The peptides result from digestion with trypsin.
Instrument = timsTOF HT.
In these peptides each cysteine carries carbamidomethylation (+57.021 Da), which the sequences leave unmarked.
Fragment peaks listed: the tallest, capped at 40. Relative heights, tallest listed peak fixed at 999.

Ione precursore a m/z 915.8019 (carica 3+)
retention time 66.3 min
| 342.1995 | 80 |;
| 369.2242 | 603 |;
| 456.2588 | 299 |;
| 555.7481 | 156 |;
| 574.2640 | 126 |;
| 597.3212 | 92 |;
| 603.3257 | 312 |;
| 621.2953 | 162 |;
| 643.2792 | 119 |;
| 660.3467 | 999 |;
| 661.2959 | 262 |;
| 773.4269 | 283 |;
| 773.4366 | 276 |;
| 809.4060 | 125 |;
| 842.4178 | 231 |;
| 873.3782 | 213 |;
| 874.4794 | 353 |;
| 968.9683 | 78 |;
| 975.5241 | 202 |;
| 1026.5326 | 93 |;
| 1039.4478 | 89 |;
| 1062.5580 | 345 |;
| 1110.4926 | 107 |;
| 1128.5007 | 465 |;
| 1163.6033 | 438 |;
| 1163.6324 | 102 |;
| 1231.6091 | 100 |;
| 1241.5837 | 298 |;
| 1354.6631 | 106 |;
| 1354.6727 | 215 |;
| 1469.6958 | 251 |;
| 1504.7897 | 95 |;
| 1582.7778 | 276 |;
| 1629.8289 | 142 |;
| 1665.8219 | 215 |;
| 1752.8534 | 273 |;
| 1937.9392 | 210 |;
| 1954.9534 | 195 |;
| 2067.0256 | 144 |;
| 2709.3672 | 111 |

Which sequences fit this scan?
IGMGTNSPDPSAILDLTSTTLGFSPPR (very strong, 99%)

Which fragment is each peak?
369.2242 [y3], 456.2588 [y4], 603.3257 [y5], 660.3467 [y6], 773.4269 [y7], 874.4794 [y8], 975.5241 [y9], 1062.5580 [y10], 1163.6033 [y11], 1504.7897 [y14], 574.2640 [b6], 661.2959 [b7], 873.3782 [b9], 1128.5007 [b12], 1241.5837 [b13], 1354.6631 [b14], 1469.6958 [b15], 1582.7778 [b16], 1039.4478 [b11-H2O], 1110.4926 [b12-H2O], 1665.8219 [b17-H2O], 1752.8534 [b18-H2O], 1954.9534 [b20-H2O], 342.1995 [internal ILD], 597.3212 [internal PSAILD]

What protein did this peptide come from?
Fibrobacter succinogenes major paralogous domain-containing protein (D1632_06880, A0A3M7LBJ6), residues 143 to 169; it is shared, with other genes numbering 3.